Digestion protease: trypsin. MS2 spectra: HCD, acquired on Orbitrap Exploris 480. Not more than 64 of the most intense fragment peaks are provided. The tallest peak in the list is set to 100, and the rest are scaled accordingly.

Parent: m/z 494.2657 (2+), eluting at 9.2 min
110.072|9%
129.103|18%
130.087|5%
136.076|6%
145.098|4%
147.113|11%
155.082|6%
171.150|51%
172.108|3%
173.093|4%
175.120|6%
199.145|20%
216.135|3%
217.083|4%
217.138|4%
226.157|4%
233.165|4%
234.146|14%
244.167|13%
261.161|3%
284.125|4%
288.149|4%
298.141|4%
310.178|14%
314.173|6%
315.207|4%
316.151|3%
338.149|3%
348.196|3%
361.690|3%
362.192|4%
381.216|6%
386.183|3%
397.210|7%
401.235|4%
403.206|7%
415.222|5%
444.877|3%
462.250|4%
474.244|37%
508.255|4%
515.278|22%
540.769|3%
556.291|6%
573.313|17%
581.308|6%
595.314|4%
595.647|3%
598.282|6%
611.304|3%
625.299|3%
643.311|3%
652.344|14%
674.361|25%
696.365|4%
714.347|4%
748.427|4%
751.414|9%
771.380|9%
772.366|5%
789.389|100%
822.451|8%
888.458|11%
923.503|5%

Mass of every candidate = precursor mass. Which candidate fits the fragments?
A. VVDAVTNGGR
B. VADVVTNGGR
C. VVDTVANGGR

VVDTVANGGR, listed as C.

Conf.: 99%
Peak assignments: 171.150 (a2), 175.120 (y1), 199.145 (b2), 217.083 (DT internal), 298.141 (VDT-H2O internal), 314.173 (b3), 316.151 (VDT internal), 386.183 (y4-NH3), 397.210 (b4-H2O), 403.206 (y4), 415.222 (b4), 474.244 (y5), 556.291 (y6-NH3), 573.313 (y6), 674.361 (y7), 771.380 (y8-H2O), 772.366 (y8-NH3), 789.389 (y8), 888.458 (y9)
Likely co-fragmented peptide: QATASTTAVAHEAPK [z=3] - 147.113 (y1), 244.167 (y2), 315.207 (y3), 581.308 (y5), 652.344 (y6), 751.414 (y7), 822.451 (y8), 923.503 (y9)